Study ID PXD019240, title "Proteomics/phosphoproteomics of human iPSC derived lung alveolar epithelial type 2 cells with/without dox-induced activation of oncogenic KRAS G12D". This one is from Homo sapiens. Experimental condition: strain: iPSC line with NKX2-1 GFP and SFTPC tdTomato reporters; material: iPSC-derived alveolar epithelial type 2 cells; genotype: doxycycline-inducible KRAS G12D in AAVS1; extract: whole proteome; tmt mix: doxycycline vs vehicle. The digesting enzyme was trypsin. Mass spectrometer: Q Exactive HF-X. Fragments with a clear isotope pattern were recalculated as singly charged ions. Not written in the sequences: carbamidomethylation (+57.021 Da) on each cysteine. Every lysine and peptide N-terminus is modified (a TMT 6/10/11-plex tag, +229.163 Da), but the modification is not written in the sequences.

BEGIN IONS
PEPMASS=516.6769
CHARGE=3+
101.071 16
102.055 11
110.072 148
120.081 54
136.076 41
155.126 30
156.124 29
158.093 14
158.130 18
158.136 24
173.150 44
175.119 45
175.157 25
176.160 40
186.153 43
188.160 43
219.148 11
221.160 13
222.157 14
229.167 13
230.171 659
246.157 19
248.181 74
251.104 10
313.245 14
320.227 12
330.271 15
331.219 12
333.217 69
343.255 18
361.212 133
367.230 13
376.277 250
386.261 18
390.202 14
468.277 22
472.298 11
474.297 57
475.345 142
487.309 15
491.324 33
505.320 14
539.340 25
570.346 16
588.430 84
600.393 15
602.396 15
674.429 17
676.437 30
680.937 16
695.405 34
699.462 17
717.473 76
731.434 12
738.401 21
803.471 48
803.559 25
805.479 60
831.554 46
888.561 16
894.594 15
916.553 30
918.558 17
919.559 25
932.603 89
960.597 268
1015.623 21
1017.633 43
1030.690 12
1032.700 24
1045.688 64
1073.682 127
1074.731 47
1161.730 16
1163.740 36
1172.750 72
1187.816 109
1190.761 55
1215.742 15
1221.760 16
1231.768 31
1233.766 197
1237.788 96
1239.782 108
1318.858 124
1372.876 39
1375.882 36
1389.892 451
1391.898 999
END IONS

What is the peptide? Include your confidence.
MLKEIVK
Confidence: confident

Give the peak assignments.
* 102.055 = imm. E
* 230.171 = cleaved tag
* 333.217 = a1
* 361.212 = b1
* 376.277 = y1
* 474.297 = b2
* 475.345 = y2
* 588.430 = y3
* 600.393 = internal LKE
* 699.462 = y4-H2O
* 717.473 = y4
* 803.559 = a3
* 831.554 = b3
* 932.603 = a4
* 960.597 = b4
* 1045.688 = a5
* 1073.682 = b5
* 1074.731 = y5
* 1172.750 = b6
* 1187.816 = y6

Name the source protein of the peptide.
Probable ATP-dependent RNA helicase DDX27 (DDX27, Q96GQ7), residues 543 to 549.